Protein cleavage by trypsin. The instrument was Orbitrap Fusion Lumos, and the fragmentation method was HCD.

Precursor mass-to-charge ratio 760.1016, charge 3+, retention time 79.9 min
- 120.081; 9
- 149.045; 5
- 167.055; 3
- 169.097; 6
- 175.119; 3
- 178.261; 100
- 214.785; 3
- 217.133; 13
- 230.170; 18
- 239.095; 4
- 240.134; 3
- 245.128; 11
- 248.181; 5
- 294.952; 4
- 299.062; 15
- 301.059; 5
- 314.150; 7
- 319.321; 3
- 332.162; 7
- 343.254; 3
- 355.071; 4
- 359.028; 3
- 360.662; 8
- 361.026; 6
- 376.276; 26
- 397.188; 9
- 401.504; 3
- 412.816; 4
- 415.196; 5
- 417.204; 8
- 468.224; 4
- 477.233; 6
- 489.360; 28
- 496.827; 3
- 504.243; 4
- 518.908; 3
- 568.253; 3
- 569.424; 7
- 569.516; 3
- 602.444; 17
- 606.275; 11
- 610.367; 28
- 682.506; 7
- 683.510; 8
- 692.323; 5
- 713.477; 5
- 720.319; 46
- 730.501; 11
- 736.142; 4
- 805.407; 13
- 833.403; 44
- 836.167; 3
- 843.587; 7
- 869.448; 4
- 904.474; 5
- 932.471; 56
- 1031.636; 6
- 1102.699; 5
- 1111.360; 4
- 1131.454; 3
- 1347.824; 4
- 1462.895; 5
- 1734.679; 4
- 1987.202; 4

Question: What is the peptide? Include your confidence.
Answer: [TMT6plex]-SC[Carbamidomethyl]ENLVPFSTALQLLK[TMT6plex], probability 99%

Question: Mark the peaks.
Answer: [(120.081, "imm. F"), (217.133, "int(PF-CO)"), (230.170, "tag ion"), (245.128, "int(PF)"), (314.150, "int(PFS-H2O)"), (332.162, "int(PFS)"), (376.276, "y(1)"), (477.233, "b(2)"), (489.360, "y(2)"), (504.243, "int(PFSTA)"), (602.444, "y(3)"), (606.275, "b(3)"), (692.323, "a(4)"), (713.477, "y(4)-NH3"), (720.319, "b(4)"), (730.501, "y(4)"), (805.407, "a(5)"), (833.403, "b(5)"), (843.587, "y(5)"), (904.474, "a(6)"), (932.471, "b(6)"), (1102.699, "y(8)")]

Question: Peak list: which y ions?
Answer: y1, y2, y3, y4, y5 and y8.